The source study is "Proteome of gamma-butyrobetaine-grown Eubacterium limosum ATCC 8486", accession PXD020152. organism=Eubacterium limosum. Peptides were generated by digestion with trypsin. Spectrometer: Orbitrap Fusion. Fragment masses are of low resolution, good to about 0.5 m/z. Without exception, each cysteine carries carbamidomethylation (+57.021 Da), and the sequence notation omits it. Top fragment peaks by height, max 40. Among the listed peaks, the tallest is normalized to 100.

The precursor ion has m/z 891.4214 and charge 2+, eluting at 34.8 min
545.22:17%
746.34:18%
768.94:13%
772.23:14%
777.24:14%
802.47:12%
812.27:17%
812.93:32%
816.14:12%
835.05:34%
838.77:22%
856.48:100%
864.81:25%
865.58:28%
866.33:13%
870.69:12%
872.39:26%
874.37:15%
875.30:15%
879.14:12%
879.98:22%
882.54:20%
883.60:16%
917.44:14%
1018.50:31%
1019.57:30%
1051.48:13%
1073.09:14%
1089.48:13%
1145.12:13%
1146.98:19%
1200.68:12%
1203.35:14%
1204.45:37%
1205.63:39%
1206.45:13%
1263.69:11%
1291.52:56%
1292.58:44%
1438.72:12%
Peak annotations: [(545.22, "y4"), (802.47, "y7"), (917.44, "y8"), (1018.50, "y9"), (1089.48, "y10"), (1204.45, "y11"), (1291.52, "y12"), (1438.72, "y13"), (812.27, "y16^2+"), (1051.48, "b12"), (746.34, "b9-18"), (882.54, "precursor-18^2+"), (1292.58, "y12 iso1")]
Top hit: SAAGGFSN(+0.98)ATDAADWLVK
How sure: very high, 98%
Theoretical neutral mass: 1780.8268 Da
Precursor error: +0.8 ppm
Precursor neutral mass: 1780.828 Da